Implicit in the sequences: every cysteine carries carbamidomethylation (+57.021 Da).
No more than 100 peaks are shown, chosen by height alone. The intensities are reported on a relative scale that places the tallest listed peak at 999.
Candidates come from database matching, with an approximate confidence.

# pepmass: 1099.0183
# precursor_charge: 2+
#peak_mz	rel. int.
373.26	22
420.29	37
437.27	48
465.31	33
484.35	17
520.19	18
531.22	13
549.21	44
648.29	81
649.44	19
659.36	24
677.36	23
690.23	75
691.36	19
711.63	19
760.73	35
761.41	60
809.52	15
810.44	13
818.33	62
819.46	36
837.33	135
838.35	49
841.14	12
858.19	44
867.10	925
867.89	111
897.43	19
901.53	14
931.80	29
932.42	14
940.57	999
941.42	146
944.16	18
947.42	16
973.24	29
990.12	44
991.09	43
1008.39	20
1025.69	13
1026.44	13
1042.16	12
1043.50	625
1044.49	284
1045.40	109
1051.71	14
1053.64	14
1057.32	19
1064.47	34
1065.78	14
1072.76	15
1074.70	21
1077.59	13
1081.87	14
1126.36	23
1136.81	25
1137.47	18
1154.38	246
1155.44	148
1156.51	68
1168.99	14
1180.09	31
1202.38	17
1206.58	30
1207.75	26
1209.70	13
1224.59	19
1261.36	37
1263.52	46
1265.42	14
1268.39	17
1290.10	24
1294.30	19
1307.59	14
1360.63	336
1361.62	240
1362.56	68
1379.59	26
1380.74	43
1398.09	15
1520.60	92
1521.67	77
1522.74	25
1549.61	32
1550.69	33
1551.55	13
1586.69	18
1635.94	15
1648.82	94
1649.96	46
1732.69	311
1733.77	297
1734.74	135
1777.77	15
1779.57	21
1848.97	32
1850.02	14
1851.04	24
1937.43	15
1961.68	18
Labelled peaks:
| m/z | ion |
|---|---|
| 420.29 | y4 |
| 549.21 | y5 +E |
| 648.29 | y6 +V |
| 761.41 | y7 +L |
| 1043.50 | y10 +PQG |
| 1206.58 | y11 +Y |
| 1263.52 | y12 +G |
| 1360.63 | y13 +P |
| 1520.60 | y14 +C |
| 760.73 | y14^2 |
| 1732.69 | y16 +PD |
| 867.10 | y16^2 |
| 940.57 | y17^2 +F |
| 990.12 | y18^2 +V |
| 465.31 | b4 |
| 677.36 | b6 +PD |
| 837.33 | b7 +C |
| 1154.38 | b10 +PGY |
| 1379.59 | b12 +PQ |
| 1549.61 | b14 +GL |
| 1648.82 | b15 +V |
| 1777.77 | b16 +E |
| 1848.97 | b17 +A |
| 659.36 | b6-H2O |
| 973.24 | b9-H2O |
| 437.27 | a4 |
| 649.44 | y6+i |
| 838.35 | b7+i |
| 1044.49 | y10+i |
| 1155.44 | b10+i |
| 1207.75 | y11+i |
| 1361.62 | y13+i |
| 1550.69 | b14+i |
| 1649.96 | b15+i |
| 1733.77 | y16+i |
| 1850.02 | b17+i |
Top hit: FAVFPDCPGYPQGLVEASDK
Confidence: almost certain
Mods: only the fixed ones
Molecular formula: C100H145N23O31S
Precursor error: +1.0 ppm
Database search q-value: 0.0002
Residues whose order the peaks leave open: F1-A2, P5-D6, P11-Q12, S18-K20

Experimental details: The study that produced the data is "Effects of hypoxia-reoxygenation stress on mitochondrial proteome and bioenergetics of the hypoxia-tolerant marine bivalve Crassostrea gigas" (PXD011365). Sample: Magallana gigas. Conditions of this sample: material: gill mitochondria; extract: phosphoprotein-enriched mitochondrial proteins. Digestion protease: trypsin. Low-resolution MS/MS; allow 0.5 m/z on fragment masses.